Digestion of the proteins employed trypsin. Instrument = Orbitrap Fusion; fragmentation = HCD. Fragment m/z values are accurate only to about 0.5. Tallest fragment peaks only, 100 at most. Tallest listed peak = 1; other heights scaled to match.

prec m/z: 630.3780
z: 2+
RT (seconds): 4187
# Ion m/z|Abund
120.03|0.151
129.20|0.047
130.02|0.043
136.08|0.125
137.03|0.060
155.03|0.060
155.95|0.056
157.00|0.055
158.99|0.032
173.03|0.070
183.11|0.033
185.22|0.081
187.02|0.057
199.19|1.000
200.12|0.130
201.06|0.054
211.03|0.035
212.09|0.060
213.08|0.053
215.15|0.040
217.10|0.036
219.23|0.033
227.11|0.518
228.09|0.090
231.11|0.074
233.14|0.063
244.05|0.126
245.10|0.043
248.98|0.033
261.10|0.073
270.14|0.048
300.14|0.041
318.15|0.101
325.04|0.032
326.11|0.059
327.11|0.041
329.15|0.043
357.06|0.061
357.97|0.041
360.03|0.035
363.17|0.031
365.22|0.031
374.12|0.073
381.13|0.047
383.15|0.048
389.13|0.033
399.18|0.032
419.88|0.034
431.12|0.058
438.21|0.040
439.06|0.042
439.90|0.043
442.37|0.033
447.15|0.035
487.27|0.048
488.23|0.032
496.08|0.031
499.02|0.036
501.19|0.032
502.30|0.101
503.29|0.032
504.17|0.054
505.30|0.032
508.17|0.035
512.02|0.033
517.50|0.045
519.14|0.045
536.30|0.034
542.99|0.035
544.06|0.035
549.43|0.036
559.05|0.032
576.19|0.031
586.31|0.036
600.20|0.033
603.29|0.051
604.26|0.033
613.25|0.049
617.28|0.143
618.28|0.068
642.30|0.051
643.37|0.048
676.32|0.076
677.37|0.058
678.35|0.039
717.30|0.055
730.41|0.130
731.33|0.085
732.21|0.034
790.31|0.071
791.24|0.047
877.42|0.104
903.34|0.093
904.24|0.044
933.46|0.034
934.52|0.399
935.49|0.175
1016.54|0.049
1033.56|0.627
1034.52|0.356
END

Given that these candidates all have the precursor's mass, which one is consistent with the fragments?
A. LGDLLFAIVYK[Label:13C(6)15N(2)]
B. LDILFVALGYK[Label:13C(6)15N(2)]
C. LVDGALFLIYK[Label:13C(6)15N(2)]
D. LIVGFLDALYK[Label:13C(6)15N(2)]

(D)
Matched b and y ions stand at 7 for A, 4 for B, 6 for C and 16 for D.

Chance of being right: 99%
Ions assigned:
* 155.03 = y1
* 318.15 = y2
* 502.30 = y4
* 617.28 = y5
* 730.41 = y6
* 877.42 = y7
* 934.52 = y8
* 1033.56 = y9
* 227.11 = b2
* 383.15 = b4
* 1016.54 = y9-NH3
* 365.22 = b4-H2O
* 199.19 = a2
* 120.03 = imm F
* 136.08 = imm Y
* 503.29 = y4 M+1
* 618.28 = y5 M+1
* 935.49 = y8 M+1
* 1034.52 = y9 M+1